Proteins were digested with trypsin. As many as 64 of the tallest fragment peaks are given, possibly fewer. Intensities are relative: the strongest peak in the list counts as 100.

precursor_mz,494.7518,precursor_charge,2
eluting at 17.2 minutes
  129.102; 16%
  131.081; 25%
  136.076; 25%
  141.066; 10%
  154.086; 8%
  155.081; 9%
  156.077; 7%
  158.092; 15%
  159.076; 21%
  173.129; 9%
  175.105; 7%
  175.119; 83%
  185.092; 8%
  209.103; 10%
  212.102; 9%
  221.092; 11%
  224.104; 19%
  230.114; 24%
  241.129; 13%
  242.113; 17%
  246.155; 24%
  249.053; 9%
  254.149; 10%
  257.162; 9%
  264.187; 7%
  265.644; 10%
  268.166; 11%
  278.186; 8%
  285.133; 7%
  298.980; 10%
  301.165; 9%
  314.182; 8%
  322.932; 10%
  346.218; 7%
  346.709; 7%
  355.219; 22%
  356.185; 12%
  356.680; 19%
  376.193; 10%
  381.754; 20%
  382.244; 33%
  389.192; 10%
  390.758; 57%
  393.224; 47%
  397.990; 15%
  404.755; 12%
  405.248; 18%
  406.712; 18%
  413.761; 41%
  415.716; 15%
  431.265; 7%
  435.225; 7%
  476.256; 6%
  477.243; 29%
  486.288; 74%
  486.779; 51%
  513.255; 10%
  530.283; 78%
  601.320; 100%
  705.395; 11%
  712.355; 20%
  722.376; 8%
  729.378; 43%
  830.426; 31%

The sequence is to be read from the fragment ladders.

Precursor neutral mass is 987.489 Da (m/z 494.7518, charge state 2+).

y series, C-terminal residue first, counted from water plus a proton (19.018):
y1 175.119: +156.101 = R
y2 246.155: +71.036 = A
y3 393.224: +147.069 = F
y4 530.283: +137.059 = H
y5 601.320: +71.037 = A
y6 729.378: +128.058 = Q
y7 830.426: +101.048 = T
From the final y ion to the full peptide (MH+): 158.07 = a mass that would fit A + S, or G + T

Combined: [gap 158.07]TQAHFAR. These steps give only the mass of each gap.

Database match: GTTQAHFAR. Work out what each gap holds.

158.07 Da is GT, whose residues add up to 158.069.
Its calculated mass is 987.489 Da, and the precursor gives 987.489.

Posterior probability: 99%
Identified fragments: a2 (131.081), b2-18 (141.066), y1-17 (158.092), b2 (159.076), y1 (175.119), internal-AH (209.103), internal-TQ-18 (212.102), internal-TQ (230.114), b3-18 (242.113), y2 (246.155), y4(2+) (265.644), internal-HF (285.133), y5(2+) (301.165), y6-17(2+) (356.680), y3-17 (376.193), y3 (393.224), y7-18(2+) (406.712), y7(2+) (415.716), y4-17 (513.255), y4 (530.283), y5 (601.320), y6-17 (712.355), y6 (729.378), y7 (830.426)